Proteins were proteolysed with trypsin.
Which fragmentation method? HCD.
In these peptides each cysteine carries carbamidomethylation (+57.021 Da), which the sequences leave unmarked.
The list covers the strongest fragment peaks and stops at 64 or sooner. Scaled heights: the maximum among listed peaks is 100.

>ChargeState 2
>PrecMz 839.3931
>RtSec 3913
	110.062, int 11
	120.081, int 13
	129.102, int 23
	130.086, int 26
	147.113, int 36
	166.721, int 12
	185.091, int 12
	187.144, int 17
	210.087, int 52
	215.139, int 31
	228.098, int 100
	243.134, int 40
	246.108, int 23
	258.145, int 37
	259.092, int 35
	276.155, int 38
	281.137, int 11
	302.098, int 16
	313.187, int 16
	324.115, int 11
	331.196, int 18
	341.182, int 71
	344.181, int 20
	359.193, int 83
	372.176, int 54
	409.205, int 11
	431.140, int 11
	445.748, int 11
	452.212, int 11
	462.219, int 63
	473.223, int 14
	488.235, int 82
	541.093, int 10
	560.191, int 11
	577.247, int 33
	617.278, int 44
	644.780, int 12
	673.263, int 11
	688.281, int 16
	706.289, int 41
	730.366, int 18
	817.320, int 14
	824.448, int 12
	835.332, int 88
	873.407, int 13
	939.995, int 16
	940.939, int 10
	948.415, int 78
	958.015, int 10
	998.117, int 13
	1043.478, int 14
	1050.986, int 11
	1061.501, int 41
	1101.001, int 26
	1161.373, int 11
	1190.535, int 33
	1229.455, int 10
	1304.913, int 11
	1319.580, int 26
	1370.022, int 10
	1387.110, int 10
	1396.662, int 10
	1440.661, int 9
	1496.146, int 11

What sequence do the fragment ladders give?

With m/z 839.3931 and charge 2+, the precursor has a neutral mass of 1676.772 Da.

In the y series, reading runs from the C-terminus and begins at water plus a proton (19.018):
y1 147.113: +128.095 = K
y2 276.155: +129.042 = E
y 462.219: +186.064 = tentatively W, or A + D, or E + G, order unknown
y 577.247: +115.028 = D
y 706.289: +129.042 = E
y 835.332: +129.043 = E
y 948.415: +113.083 = L/I
y 1061.501: +113.086 = L/I
y 1190.535: +129.034 = E
y 1319.580: +129.045 = E
Step from the last y ion to MH+: 358.20 = a gap that this step does not resolve

The b series goes from the N-terminus, and its starting value is a proton (1.007):
b2 246.108: +245.101 = tentatively M + N, order unknown
b3 359.193: +113.085 = L/I
b4 488.235: +129.042 = E
b5 617.278: +129.043 = E
b6 730.366: +113.088 = L/I

What the steps support is [gap 245.101]LEELLEED[gap 186.064]EK; they leave the rest open. Each L may be isoleucine.

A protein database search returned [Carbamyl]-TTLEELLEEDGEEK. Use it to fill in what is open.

245.101 Da is [Carbamyl]-TT, whose residues add up to 245.101.
186.064 Da is GE, whose residues add up to 186.064.
Whole peptide: calculated 1676.763 Da, measured 1676.772.

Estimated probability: 99%
Peak annotations:
* 129.10 = y1-H2O
* 130.09 = y1-NH3
* 147.11 = y1
* 187.14 = internal TL-CO
* 215.14 = internal TL
* 228.10 = b2-H2O
* 243.13 = internal LE
* 246.11 = b2
* 258.15 = y2-H2O
* 259.09 = internal EE
* 276.16 = y2
* 302.10 = internal EDG
* 331.20 = a3
* 341.18 = b3-H2O
* 344.18 = internal TLE
* 359.19 = b3
* 372.18 = internal LEE
* 431.14 = internal EEDG
* 462.22 = y4
* 473.22 = internal TLEE
* 488.24 = b4
* 577.25 = y5
* 617.28 = b5
* 688.28 = y6-H2O
* 706.29 = y6
* 730.37 = b6
* 817.32 = y7-H2O
* 835.33 = y7
* 948.42 = y8
* 1061.50 = y9
* 1190.54 = y10
* 1319.58 = y11